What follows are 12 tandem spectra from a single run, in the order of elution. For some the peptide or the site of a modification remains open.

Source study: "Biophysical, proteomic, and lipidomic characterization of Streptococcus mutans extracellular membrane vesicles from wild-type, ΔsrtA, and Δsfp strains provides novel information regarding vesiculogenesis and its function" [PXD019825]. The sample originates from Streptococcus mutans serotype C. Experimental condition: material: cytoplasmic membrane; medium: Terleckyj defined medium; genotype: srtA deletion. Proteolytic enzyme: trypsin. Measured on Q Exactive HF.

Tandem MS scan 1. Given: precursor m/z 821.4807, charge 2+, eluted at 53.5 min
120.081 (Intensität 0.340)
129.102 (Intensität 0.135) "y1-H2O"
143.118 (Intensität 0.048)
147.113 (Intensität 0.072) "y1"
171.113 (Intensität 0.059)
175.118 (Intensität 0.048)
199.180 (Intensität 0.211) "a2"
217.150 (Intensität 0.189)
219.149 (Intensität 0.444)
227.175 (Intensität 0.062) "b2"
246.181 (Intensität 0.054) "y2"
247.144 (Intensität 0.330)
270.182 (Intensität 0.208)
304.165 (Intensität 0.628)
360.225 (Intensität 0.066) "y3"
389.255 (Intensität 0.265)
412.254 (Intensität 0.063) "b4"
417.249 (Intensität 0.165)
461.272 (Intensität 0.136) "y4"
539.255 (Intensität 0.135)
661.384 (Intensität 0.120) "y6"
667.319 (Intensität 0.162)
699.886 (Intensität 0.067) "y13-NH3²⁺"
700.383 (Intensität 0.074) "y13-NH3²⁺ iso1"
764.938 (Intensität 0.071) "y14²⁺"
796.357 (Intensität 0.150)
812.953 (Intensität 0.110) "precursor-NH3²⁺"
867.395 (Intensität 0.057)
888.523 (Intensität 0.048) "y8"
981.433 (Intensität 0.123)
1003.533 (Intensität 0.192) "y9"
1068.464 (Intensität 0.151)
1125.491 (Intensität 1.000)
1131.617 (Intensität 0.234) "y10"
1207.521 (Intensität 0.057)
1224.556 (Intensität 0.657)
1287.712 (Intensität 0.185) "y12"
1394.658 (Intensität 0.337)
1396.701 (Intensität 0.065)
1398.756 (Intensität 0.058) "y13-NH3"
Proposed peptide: ILQGVKDNLSLTNVK (firm, 99%)
Molecular formula: C72H128N20O23
Monoisotopic mass: 1640.9461 Da
Precursor mass error: +0.4 ppm
Measured neutral mass: 1640.947 Da
Probably co-isolated: FVGLVGSNAEQSYNR, 2+, precursor 820.90. Ions: y1 175.118, b2 247.144, b3 304.165, b4 417.249, y4 539.255, y5 667.319, y6 796.357, y7 867.395, y8 981.433, y9 1068.464, y10 1125.491, y11 1224.556, y13 1394.658

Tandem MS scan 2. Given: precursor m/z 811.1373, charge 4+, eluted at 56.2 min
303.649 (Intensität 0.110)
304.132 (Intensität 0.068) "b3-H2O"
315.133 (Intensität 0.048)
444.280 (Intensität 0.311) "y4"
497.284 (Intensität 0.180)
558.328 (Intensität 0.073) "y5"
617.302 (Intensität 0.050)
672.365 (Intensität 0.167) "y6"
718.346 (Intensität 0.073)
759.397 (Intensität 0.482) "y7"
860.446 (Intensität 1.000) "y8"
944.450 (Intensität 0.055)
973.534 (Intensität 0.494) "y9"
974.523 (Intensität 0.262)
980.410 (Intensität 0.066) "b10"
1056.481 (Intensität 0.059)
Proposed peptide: YGTGANEATDQGSEATKTQGMAVITSNNPSLK (tentative, 60%); or none of these (tentative, 40%)
Measured neutral mass: 3240.520 Da

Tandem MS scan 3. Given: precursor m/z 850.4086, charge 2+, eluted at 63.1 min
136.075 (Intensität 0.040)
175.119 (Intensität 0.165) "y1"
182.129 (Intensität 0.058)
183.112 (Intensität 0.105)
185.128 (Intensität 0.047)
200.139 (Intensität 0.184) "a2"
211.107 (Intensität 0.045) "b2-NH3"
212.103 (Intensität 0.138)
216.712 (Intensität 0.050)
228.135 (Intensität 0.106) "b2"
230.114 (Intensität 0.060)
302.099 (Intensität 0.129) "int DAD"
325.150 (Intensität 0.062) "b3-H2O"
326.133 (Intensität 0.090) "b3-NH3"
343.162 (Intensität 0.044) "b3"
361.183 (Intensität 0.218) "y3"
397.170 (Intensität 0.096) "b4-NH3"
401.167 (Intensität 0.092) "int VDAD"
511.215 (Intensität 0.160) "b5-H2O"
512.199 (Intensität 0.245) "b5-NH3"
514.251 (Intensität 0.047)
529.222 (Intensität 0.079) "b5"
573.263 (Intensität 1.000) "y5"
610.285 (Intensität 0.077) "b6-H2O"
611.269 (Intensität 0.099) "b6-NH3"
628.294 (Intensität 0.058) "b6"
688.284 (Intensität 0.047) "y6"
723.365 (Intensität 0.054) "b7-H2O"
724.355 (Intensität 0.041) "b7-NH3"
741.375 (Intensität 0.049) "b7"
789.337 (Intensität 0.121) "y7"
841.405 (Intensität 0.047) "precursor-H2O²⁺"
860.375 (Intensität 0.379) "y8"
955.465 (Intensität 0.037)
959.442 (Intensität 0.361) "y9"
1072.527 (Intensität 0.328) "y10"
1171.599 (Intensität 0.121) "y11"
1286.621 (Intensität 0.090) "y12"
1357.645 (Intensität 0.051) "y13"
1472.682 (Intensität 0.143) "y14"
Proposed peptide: QVDADVLVATDPDADR (firm, 99%)
Molecular formula: C70H114N20O29
Monoisotopic mass: 1698.8061 Da
Precursor mass error: -2.0 ppm
Measured neutral mass: 1698.803 Da

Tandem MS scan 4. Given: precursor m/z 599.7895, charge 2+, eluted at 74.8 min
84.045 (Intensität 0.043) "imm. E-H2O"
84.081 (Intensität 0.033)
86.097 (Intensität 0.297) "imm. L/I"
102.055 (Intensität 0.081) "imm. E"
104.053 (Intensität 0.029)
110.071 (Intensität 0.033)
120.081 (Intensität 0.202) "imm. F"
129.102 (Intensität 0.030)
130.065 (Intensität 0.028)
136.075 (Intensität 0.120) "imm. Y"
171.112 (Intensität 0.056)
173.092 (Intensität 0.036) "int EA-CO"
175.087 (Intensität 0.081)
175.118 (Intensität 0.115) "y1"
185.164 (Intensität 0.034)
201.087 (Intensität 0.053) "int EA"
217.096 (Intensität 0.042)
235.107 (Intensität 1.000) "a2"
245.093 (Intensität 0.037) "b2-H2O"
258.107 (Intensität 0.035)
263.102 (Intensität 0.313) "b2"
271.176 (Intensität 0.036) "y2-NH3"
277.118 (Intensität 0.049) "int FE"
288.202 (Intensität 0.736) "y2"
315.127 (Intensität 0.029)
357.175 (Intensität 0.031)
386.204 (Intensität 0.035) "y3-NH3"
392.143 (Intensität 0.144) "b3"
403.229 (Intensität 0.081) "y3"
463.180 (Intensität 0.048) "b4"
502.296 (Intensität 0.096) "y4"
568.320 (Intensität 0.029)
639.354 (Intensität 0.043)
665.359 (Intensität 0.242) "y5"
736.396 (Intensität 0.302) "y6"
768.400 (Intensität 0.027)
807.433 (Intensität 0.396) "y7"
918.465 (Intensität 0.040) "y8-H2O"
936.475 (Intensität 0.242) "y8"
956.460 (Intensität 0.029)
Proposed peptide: DFEAAYVDIR (firm, 99%)
Molecular formula: C54H79N13O18
Monoisotopic mass: 1197.5666 Da
Precursor mass error: -1.8 ppm
Measured neutral mass: 1197.564 Da
Probably co-isolated: LGADAVIAEGMEAGGHIGK, 3+, precursor 599.30. Ions: b2 171.112, b4 357.175, y6 568.320, y7 639.354, y8 768.400, y10 956.460

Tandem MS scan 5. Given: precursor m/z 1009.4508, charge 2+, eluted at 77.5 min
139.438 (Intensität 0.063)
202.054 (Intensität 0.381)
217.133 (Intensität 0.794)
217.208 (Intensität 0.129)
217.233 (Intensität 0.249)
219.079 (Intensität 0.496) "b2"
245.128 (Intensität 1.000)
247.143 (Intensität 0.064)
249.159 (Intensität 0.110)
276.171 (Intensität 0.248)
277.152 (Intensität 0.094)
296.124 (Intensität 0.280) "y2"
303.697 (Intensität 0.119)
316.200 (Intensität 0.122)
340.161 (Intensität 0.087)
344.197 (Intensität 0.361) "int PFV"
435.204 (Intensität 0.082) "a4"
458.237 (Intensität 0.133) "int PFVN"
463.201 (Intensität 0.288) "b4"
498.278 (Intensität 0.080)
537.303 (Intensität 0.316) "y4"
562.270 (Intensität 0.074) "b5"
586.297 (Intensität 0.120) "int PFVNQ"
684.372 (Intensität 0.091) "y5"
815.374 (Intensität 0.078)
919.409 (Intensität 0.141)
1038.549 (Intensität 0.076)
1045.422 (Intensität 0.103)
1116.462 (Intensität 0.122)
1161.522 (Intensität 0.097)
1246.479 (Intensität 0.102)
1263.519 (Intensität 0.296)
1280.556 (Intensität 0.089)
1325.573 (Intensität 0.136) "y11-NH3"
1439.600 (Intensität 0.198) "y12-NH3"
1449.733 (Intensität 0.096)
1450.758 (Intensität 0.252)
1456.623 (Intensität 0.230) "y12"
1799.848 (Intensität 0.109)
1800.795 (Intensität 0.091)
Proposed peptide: AM(ox)PFVNQNDDDAFKIYN (good, 90%)
Molecular formula: C89H128N22O30S
Monoisotopic mass: 2016.8887 Da
Precursor mass error: -0.8 ppm
Measured neutral mass: 2016.887 Da

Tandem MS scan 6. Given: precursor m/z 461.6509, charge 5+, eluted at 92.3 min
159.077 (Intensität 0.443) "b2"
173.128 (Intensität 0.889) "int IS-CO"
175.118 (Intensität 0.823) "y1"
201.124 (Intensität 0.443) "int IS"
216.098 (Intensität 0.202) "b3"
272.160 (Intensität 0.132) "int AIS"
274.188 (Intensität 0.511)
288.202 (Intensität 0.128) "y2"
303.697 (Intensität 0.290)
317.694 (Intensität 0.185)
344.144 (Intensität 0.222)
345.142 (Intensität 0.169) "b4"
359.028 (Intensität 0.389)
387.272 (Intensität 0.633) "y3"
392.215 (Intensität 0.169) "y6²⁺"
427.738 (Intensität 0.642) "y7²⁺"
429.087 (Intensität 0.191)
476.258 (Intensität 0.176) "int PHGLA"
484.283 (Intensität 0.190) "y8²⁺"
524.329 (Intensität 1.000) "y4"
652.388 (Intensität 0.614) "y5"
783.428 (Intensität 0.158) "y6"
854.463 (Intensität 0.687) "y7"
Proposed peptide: TGGEFGLPHGLAISIAMQHVIR (firm, 99%)
Molecular formula: C103H166N30O28S
Monoisotopic mass: 2303.2209 Da
Precursor mass error: -1.2 ppm
Measured neutral mass: 2303.218 Da

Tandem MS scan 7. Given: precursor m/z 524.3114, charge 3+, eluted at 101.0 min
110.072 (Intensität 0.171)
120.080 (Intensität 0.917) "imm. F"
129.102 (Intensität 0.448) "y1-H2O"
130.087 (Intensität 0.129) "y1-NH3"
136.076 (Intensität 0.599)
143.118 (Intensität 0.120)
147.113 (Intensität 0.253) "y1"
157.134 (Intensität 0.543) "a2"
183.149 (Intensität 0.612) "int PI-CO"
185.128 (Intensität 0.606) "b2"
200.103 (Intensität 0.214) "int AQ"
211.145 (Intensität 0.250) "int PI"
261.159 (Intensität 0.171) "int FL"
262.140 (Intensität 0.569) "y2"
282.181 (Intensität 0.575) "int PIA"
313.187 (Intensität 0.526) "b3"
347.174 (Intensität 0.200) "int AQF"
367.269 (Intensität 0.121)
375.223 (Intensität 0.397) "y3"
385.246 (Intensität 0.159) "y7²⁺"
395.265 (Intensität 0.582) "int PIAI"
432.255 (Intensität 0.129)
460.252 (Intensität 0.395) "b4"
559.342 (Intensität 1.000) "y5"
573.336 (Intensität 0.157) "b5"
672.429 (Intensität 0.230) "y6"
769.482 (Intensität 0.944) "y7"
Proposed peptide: LAQFLQTPIAIIDK (firm, 99%)
Molecular formula: C74H123N17O20
Monoisotopic mass: 1569.9130 Da
Precursor mass error: -0.4 ppm
Measured neutral mass: 1569.912 Da

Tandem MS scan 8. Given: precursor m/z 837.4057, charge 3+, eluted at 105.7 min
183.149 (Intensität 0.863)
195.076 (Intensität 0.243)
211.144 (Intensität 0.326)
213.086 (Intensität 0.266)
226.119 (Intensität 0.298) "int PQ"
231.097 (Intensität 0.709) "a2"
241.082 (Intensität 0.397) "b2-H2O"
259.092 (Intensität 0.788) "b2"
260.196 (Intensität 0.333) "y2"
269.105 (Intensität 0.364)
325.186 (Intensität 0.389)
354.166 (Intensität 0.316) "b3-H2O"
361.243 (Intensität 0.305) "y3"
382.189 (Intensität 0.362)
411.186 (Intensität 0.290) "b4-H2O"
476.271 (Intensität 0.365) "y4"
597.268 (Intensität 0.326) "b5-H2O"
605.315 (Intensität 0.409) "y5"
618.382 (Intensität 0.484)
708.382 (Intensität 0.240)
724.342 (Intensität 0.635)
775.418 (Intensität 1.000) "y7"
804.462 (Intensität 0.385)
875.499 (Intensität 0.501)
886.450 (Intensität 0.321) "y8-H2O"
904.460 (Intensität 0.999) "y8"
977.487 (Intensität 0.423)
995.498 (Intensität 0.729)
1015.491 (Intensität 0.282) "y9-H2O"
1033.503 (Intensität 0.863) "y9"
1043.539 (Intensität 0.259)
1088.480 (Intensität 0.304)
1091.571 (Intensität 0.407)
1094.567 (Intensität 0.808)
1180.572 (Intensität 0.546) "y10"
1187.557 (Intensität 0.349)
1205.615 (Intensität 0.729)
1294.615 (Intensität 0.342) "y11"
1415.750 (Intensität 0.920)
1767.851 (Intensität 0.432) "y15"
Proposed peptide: EELGWKPQFTNFEEGLEDTIK (firm, 99%)
Molecular formula: C114H168N26O38
Monoisotopic mass: 2509.2013 Da
Precursor mass error: -2.4 ppm
Measured neutral mass: 2509.195 Da
Probably co-isolated: MHLVDQLTGVPINSEAWSTGILK, 3+, precursor 837.11. Ions: b2 269.105, b3 382.189, y6 618.382, b6 724.342, y7 804.462, y8 875.499, b9 995.498, y10 1091.571, b10 1094.567, y11 1205.615, y13 1415.750

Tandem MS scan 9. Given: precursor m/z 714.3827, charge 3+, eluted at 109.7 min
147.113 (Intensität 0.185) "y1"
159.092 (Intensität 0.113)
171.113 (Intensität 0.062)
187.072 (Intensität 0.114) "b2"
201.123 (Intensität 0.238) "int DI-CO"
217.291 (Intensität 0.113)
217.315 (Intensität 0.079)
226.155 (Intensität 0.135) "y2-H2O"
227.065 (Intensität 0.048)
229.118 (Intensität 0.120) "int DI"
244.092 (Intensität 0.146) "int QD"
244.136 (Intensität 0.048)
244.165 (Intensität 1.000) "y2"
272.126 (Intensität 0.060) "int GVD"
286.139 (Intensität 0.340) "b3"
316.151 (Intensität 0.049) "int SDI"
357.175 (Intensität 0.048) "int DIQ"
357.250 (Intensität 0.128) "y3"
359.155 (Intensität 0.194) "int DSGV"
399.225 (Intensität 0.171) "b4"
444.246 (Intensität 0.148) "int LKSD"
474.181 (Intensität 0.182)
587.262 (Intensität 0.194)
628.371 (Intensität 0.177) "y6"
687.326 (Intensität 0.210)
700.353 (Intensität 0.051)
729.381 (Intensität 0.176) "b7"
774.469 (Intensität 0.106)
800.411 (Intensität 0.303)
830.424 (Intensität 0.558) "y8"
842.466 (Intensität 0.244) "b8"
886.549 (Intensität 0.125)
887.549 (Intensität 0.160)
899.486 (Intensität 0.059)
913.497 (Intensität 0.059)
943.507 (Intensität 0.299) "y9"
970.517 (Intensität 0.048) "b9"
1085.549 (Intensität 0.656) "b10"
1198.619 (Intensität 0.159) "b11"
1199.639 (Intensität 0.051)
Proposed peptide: ADVLKSDIQDLLDSGVDIPK (firm, 99%)
Molecular formula: C93H157N23O34
Monoisotopic mass: 2140.1263 Da
Precursor mass error: -0.0 ppm
Measured neutral mass: 2140.126 Da

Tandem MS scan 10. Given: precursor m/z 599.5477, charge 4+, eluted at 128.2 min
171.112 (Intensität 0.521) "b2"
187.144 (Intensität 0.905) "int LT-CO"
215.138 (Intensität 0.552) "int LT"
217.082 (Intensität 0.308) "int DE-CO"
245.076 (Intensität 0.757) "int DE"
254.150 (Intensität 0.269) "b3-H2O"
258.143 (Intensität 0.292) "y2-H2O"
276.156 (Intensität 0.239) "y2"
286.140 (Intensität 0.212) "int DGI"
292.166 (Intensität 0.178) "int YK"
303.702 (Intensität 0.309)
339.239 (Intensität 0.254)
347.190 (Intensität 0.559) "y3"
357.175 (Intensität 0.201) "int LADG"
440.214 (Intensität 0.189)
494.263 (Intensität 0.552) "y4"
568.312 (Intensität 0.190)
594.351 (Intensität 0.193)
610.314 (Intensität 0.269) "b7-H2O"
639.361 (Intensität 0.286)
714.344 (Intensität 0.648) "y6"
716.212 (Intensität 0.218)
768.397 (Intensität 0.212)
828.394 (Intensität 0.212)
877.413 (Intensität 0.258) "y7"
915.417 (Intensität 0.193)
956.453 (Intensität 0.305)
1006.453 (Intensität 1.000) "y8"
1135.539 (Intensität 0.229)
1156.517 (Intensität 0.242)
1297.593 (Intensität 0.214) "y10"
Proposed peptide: GLTLADGIDEIYKEYGYFAEK (good, 90%)
Molecular formula: C111H163N23O36
Monoisotopic mass: 2394.1631 Da
Precursor mass error: -0.6 ppm
Measured neutral mass: 2394.162 Da

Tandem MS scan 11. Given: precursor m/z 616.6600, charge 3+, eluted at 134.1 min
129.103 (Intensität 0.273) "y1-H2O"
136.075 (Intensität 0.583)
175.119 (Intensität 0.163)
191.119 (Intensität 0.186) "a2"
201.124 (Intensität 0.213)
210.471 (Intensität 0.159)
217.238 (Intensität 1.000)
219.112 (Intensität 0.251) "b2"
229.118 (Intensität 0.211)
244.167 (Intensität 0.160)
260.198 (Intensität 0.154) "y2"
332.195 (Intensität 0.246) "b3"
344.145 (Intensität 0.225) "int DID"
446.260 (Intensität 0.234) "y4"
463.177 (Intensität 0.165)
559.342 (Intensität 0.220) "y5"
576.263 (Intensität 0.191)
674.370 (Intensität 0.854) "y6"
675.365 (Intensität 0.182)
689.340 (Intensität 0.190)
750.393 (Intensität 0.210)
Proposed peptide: FALLDEIDSGLDIDALK (good, 90%)
Molecular formula: C83H134N18O29
Monoisotopic mass: 1846.9564 Da
Precursor mass error: +1.0 ppm
Measured neutral mass: 1846.958 Da

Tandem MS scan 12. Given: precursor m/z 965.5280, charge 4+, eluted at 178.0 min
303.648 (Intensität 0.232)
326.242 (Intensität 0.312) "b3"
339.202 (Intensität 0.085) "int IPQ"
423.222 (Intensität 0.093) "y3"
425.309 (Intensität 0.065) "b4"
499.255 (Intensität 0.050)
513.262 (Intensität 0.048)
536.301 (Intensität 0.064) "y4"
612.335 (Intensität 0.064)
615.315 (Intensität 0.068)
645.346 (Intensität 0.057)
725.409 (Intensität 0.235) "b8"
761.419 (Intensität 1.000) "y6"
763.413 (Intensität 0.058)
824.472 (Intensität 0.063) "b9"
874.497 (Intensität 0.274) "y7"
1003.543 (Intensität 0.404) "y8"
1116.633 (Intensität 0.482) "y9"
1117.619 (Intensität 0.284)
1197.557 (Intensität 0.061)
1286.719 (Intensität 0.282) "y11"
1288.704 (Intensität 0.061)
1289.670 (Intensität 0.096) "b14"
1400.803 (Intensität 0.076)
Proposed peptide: VILVGDGAVGSSYAFALVNQGIAQELGIIEIPQLFEK (good, 90%)
Molecular formula: C178H284N42O53
Monoisotopic mass: 3858.0819 Da
Precursor mass error: +0.3 ppm
Measured neutral mass: 3858.083 Da